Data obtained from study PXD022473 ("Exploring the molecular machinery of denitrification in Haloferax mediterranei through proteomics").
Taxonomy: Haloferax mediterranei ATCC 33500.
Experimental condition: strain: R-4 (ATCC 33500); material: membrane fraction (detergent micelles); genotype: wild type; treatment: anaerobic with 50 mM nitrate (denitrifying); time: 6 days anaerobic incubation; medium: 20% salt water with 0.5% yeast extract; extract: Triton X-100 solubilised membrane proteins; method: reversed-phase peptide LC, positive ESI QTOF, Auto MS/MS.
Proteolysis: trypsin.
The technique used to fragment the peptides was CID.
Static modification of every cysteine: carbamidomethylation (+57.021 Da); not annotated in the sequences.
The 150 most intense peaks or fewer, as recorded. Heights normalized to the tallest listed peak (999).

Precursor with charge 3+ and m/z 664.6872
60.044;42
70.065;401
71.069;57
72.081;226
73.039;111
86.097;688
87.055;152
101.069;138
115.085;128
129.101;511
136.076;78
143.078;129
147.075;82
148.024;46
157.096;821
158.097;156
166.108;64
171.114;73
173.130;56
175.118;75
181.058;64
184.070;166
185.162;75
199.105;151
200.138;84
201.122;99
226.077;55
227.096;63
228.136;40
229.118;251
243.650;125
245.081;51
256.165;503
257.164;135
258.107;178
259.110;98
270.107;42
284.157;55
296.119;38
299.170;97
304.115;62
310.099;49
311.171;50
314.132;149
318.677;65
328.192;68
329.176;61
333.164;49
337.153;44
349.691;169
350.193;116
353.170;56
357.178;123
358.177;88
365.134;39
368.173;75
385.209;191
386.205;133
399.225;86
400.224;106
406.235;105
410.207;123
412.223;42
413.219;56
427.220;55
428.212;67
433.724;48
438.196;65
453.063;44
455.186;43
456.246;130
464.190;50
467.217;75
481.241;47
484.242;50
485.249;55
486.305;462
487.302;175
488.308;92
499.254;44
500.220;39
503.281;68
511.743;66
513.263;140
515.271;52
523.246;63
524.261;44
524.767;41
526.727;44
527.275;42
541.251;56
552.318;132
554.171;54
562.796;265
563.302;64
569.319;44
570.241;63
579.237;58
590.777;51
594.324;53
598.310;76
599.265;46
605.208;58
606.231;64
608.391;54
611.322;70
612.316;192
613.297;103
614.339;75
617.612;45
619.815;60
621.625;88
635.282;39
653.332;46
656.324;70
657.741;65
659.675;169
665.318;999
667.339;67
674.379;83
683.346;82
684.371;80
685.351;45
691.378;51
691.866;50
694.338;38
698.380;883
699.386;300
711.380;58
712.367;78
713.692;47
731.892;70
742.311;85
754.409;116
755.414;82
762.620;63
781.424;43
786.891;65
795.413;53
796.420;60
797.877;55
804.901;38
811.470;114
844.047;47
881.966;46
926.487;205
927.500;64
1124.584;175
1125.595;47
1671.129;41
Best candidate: (+43.01)-IVEQVAANPTDIPDPITR - high, 90%
Calculated monoisotopic mass: 1991.0324 Da | Mass error: +3.7 ppm | Matched intensity: 51% | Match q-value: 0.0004 | Protein match: Copper-containing nitrite reductase (aniA, I3R6L2) | Location: 51-68 | Residues whose order the peaks leave open: V5-A7, P9-T10, P13-D14, P15-T17
What each peak is: 70.07 -> Imm-P, 71.07 -> Imm-P iso1, 72.08 -> Imm-V, 86.10 -> Imm-L/I, 87.06 -> Imm-N, 101.07 -> Imm-Q, 129.10 -> a1, 157.10 -> b1, 171.11 -> VA internal, 175.12 -> y1, 199.11 -> PT internal, 201.12 -> VE-CO internal, 229.12 -> VE internal, 243.65 -> y4(2+), 256.17 -> b2, 258.11 -> EQ internal, 299.17 -> QVA internal, 314.13 -> PTD internal, 349.69 -> y6(2+), 350.19 -> y6(2+) iso1, 357.18 -> VEQ internal, 385.21 -> b3, 406.24 -> y7(2+), 427.22 -> PTDI internal, 428.21 -> EQVA internal, 456.25 -> VEQV internal, 486.31 -> y4, 513.26 -> b4, 562.80 -> y10(2+), 563.30 -> y10(2+) iso1, 594.32 -> b5-H2O, 619.82 -> y11(2+), 698.38 -> y6, 699.39 -> y6 iso1, 731.89 -> y14-NH3(2+), 754.41 -> b7, 755.41 -> b7 iso1, 795.41 -> y15-H2O(2+), 811.47 -> y7, 926.49 -> y8, 1124.58 -> y10, 1125.60 -> y10 iso1